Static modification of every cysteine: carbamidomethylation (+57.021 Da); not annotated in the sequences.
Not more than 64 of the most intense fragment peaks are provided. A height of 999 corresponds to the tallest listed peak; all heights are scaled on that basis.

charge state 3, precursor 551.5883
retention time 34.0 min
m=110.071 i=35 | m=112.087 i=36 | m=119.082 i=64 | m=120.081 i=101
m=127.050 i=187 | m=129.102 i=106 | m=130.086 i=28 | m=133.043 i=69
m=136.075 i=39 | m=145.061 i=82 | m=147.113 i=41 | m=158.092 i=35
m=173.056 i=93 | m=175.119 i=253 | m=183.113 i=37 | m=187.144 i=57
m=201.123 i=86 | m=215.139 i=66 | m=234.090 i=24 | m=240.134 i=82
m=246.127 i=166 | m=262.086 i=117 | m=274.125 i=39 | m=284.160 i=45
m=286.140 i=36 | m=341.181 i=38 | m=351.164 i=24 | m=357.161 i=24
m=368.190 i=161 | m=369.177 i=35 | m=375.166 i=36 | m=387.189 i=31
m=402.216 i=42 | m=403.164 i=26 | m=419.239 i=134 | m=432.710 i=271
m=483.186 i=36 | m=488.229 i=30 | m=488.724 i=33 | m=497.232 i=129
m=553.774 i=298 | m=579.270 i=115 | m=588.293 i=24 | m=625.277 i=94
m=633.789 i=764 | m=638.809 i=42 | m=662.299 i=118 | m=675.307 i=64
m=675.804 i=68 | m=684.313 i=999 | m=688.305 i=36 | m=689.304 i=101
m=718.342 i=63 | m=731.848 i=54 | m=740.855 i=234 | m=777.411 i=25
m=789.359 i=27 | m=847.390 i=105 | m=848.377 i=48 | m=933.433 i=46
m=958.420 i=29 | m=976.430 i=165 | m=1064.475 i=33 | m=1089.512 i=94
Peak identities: 175.119 y_1 +R, 419.239 y_3 +PF, 579.270 y_4 +C, 368.190 y_5++ +R, 432.710 y_6++ +E, 497.232 y_7++ +E, 553.774 y_8++ +L, 633.789 y_9++ +C, 684.313 y_10++ +T, 740.855 y_11++ +L, 173.056 b_2 +GD, 286.140 b_3 +L, 387.189 b_4 +T, 158.092 y_1-NH3, 402.216 y_3-NH3, 718.342 y_5-NH3, 847.390 y_6-NH3, 976.430 y_7-NH3, 488.229 y_7-H2O++, 488.724 y_7-NH3++, 1089.512 y_8-NH3, 625.277 y_9-NH3++, 675.307 y_10-H2O++, 675.804 y_10-NH3++, 731.848 y_11-H2O++, 369.177 b_4-H2O, 145.061 a_2, 187.144 int. LT-CO, 215.139 int. LT, 234.090 int. TC-CO, 262.086 int. TC, 403.164 int. CLE, 112.087 imm. R-NH3, 120.081 imm. F, 133.043 imm. C(cam)
Top hit: GDLTCLEERCPFR
Reliability: 0.99
Mods: only the fixed ones
Calculated mass: 1651.7447 Da
Matched intensity: 75%
Order taken from the database: G1-D2, P11-F12

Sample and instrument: Sample details: run type: standard. These are HCD spectra. The sample consists of synthetic peptides.